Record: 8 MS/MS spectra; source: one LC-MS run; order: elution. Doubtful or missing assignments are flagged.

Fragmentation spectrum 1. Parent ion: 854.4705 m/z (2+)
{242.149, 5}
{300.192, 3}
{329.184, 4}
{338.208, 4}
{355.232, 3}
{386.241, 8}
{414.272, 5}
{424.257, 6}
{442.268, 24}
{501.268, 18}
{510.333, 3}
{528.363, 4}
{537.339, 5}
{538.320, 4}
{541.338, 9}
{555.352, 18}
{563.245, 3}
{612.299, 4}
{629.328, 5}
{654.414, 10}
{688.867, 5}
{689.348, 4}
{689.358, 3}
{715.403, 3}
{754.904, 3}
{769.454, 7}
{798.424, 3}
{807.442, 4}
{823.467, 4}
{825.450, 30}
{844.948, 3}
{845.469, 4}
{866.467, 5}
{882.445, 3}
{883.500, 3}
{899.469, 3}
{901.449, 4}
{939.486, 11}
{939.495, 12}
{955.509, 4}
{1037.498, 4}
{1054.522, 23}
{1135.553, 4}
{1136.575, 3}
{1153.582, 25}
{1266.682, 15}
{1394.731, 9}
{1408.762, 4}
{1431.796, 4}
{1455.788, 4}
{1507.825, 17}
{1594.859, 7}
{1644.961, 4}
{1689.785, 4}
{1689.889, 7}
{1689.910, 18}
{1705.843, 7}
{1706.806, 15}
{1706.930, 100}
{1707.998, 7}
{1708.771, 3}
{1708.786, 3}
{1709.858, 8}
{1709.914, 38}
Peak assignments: [(1054.522, "y9"), (1153.582, "y10"), (1266.682, "y11"), (1594.859, "y15"), (442.268, "b5"), (555.352, "b6"), (654.414, "b7"), (1037.498, "y9-NH3"), (1136.575, "y10-NH3"), (424.257, "b5-H2O"), (537.339, "b6-H2O"), (955.509, "b10-NH3"), (414.272, "a5"), (845.469, "precursor-H2O 2+")]
Leading candidate: LGVATLVGNFAKKN(+0.98)M(+15.99)K
Reliability: 0.40
Competing matches: LGVATLVGN(+0.98)FAKKNM(+15.99)K (0.10); anything else (0.50)
The site of the modification is ambiguous.

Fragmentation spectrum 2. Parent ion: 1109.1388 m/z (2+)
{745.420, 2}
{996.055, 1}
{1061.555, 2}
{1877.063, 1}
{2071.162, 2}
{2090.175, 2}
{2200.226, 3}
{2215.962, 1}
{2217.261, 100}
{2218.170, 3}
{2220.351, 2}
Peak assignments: [(1061.555, "y9"), (1877.063, "y17"), (996.055, "y18 2+"), (745.420, "b7"), (2071.162, "b19"), (2217.261, "precursor")]
Leading candidate: LINGAYIGILKSNDQ(+0.98)TIVRK
Reliability: 0.50
Competing matches: LINGAYIGILKSN(+0.98)DQTIVRK (0.30); anything else (0.20)
The site of the modification is ambiguous.

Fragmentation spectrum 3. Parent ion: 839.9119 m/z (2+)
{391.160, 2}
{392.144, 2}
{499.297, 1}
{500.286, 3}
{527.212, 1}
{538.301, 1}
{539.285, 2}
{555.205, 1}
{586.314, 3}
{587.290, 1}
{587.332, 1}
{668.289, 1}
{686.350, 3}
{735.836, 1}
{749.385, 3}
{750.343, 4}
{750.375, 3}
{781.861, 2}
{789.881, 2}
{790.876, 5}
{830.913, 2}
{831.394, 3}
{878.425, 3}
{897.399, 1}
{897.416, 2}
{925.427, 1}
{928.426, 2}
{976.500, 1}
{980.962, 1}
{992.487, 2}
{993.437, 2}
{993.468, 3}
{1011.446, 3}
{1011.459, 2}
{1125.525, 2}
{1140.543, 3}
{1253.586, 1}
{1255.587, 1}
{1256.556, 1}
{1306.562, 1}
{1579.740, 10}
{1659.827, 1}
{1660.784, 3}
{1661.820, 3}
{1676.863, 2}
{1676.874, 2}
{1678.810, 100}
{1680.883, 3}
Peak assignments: [(499.297, "y4"), (749.385, "y6"), (878.425, "y7"), (993.468, "y8"), (1140.543, "y9"), (1579.740, "y13"), (539.285, "b5"), (686.350, "b6"), (781.861, "y13-NH3 2+"), (830.913, "precursor-H2O 2+"), (831.394, "precursor-NH3 2+"), (1678.810, "precursor")]
Leading candidate: VPN(+0.98)LNFN(+0.98)EYSPINR
Reliability: 0.40
Competing matches: VPNLN(+0.98)FN(+0.98)EYSPINR (0.25); VPN(+0.98)LNFNEYSPIN(+0.98)R (0.05); anything else (0.30)
The site of the modification is ambiguous.

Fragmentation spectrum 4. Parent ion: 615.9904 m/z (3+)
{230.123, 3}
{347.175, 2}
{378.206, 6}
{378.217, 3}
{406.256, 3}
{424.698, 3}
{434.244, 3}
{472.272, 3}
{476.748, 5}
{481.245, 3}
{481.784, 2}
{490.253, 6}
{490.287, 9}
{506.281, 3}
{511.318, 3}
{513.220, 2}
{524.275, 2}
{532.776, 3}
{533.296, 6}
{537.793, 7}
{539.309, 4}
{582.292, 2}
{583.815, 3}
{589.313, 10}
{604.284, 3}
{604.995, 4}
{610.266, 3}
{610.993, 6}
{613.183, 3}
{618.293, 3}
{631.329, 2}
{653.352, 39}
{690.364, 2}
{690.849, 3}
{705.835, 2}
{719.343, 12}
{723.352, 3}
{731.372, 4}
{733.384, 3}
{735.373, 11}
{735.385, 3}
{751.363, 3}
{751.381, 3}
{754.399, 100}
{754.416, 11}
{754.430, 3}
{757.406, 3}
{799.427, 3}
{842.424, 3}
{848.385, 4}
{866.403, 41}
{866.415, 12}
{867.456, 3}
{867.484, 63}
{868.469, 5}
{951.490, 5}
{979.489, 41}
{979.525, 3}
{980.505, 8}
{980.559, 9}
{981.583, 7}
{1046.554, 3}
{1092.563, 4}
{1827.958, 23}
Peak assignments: [(490.287, "y4"), (653.352, "y5"), (754.399, "y6"), (867.484, "y7"), (434.244, "y7 2+"), (980.559, "y8"), (799.427, "y14 2+"), (751.381, "b7"), (866.403, "b8"), (979.489, "b9"), (490.253, "b9 2+"), (1092.563, "b10"), (735.385, "b13 2+"), (472.272, "y4-H2O"), (481.784, "y8-H2O 2+"), (848.385, "b8-H2O"), (424.698, "b8-H2O 2+"), (481.245, "b9-H2O 2+"), (537.793, "b10-H2O 2+"), (951.490, "a9")]
Leading candidate: FTKPYGGN(+0.98)ILTYLTEK
Reliability: 0.98
Mods: deamidation on N8; Calculated monoisotopic mass: 1844.9560 Da; Error: -3.6 ppm; Matched intensity: 63%

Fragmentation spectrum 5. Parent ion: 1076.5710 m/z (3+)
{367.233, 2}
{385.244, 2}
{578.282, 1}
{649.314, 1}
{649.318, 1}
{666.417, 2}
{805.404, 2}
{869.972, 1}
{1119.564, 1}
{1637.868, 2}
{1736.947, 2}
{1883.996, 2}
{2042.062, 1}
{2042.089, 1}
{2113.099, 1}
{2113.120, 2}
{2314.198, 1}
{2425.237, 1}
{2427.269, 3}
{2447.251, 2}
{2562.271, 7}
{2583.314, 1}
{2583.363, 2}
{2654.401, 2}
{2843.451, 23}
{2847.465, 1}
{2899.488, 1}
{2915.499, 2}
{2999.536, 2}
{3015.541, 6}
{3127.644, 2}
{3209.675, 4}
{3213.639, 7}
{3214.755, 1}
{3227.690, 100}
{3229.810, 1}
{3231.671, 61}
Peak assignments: [(2447.251, "y22"), (2562.271, "y23"), (2843.451, "y26"), (3015.541, "y28"), (385.244, "b4"), (666.417, "b7"), (2425.237, "b22"), (367.233, "b4-H2O"), (3227.690, "precursor")]
Leading candidate: LVTAPLAN(+0.98)GTFNTQDLTLFKDYKLPSSSGK
Reliability: 0.50
Competing matches: anything else (0.50)

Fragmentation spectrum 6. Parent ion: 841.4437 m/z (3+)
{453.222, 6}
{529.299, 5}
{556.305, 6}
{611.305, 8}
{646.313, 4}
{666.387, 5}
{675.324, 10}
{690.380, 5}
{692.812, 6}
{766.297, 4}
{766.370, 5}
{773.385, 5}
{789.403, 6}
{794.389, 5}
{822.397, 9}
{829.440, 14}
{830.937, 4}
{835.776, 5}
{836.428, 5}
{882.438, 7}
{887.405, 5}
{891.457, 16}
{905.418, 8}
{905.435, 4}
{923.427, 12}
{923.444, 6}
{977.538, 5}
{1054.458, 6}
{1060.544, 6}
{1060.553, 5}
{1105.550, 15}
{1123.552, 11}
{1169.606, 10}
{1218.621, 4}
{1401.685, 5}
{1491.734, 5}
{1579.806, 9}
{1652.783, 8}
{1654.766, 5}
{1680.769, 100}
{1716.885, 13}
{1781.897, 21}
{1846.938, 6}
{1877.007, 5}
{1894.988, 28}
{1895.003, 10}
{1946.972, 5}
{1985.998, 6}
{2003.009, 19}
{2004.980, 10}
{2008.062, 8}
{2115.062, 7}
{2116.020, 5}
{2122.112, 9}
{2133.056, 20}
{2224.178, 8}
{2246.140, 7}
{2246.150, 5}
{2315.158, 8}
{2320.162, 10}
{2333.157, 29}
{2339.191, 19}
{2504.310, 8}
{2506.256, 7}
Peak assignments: [(882.438, "y7"), (1579.806, "y13"), (1781.897, "y15"), (891.457, "y15 2+"), (1894.988, "y16"), (2008.062, "y17"), (2122.112, "y18"), (1169.606, "y20 2+"), (2320.162, "y20-H2O"), (611.305, "b6-NH3"), (2003.009, "b18-H2O"), (835.776, "precursor-NH3 3+")]
Leading candidate: AIDTNLLTTLQ(+0.98)DLNIEHNQVQK
Reliability: 0.55
Competing matches: AIDTNLLTTLQDLN(+0.98)IEHNQVQK (0.25); anything else (0.20)
The site of the modification is ambiguous.

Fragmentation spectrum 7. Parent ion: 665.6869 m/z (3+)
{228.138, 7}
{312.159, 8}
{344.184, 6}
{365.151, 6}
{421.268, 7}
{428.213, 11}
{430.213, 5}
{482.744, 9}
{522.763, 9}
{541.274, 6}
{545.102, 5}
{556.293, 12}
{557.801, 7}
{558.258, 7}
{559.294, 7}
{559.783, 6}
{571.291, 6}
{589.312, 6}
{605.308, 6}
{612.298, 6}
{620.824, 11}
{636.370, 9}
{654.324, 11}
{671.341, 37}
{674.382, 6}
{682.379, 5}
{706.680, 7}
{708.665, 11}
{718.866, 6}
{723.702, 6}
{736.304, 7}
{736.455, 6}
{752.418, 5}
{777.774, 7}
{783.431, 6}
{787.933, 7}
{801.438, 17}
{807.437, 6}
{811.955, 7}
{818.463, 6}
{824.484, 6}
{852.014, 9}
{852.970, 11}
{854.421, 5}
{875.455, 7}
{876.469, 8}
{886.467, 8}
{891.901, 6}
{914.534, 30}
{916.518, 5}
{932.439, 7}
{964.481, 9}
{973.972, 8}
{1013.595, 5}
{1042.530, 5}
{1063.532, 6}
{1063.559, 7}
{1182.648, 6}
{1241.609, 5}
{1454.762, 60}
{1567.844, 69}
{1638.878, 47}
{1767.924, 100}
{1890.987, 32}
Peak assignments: [(556.293, "y10 2+"), (620.824, "y11 2+"), (671.341, "y12 2+"), (1454.762, "y13"), (1567.844, "y14"), (1638.878, "y15"), (1767.924, "y16"), (228.138, "b2"), (428.213, "b4"), (875.455, "b16 2+"), (818.463, "y7-H2O"), (612.298, "y11-NH3 2+"), (718.866, "y13-H2O 2+"), (636.370, "b6-H2O"), (344.184, "int(LTE)")]
Leading candidate: NLEAILTEAGM(+15.99)TFKN(+0.98)VVK
Reliability: 0.55
Competing matches: anything else (0.45)

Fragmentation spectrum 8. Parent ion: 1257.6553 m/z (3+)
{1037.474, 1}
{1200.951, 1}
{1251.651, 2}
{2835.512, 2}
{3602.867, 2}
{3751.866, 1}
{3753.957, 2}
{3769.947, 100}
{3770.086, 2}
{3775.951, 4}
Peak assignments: [(1037.474, "y10"), (2835.512, "y26"), (1251.651, "precursor-NH3 3+"), (3769.947, "precursor")]
Leading candidate: AVNTSTDFVIQLDNAIKNSYVVKIVSDSGETVNTK selected as M+1
Reliability: 0.30
Competing matches: AVN(+0.98)TSTDFVIQLDNAIKNSYVVKIVSDSGETVNTK (0.15); anything else (0.55)

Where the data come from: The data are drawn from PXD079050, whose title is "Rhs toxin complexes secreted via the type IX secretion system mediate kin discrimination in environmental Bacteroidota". Organism(s): Chryseobacterium nematophagum. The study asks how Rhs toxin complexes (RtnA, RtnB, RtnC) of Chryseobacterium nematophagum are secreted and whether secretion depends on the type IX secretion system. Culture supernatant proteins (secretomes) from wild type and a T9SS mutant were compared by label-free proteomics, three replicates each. Experimental condition: material: culture supernatant (secreted proteins); genotype: wild type; time: overnight culture; extract: TCA precipitation. Digestion protease: trypsin. Source instrument: timsTOF HT.